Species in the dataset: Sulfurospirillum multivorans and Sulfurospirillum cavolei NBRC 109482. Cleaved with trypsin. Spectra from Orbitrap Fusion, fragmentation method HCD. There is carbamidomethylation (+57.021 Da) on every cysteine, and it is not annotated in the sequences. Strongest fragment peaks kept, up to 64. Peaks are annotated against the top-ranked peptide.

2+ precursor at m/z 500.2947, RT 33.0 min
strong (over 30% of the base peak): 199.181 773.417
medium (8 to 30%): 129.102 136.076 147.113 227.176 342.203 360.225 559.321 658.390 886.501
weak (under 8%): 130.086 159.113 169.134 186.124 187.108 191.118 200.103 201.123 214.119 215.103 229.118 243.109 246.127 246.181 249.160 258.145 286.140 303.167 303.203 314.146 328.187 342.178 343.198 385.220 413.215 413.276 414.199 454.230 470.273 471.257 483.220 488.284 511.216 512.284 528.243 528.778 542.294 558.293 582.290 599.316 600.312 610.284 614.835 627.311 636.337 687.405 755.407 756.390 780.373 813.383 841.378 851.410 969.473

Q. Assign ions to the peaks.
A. y1 +K 147.113 | y2 +V 246.181 | y3 +N 360.225 | y4 +Q 488.284 | y5 +A 559.321 | y6 +V 658.390 | y7 +D 773.417 | y8 +I 886.501 | b2 +LI 227.176 | b3 +D 342.203 | y1-H2O 129.102 | y1-NH3 130.086 | y3-NH3 343.198 | y4-H2O 470.273 | y4-NH3 471.257 | y5-NH3 542.294 | y7-H2O 755.407 | y7-NH3 756.390 | a2 199.181 | internal NV-CO 186.124 | internal DV-CO 187.108 | internal AQ 200.103 | internal ID-CO 201.123 | internal NV 214.119 | internal DV 215.103 | internal ID 229.118 | internal QN 243.109 | internal DVA 286.140 | internal AQN 314.146 | internal IDV 328.187 | internal QNV 342.178 | internal VAQN 413.215 | internal DVAQ 414.199

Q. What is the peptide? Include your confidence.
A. LIDVAQNVK (99%)

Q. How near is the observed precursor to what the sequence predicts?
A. Error in ppm: -1.2 (calculated m/z 500.2953).

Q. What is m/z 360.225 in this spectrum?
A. Peak m/z 360.225 -> y3: the last 3 residues (NVK), charge 1+.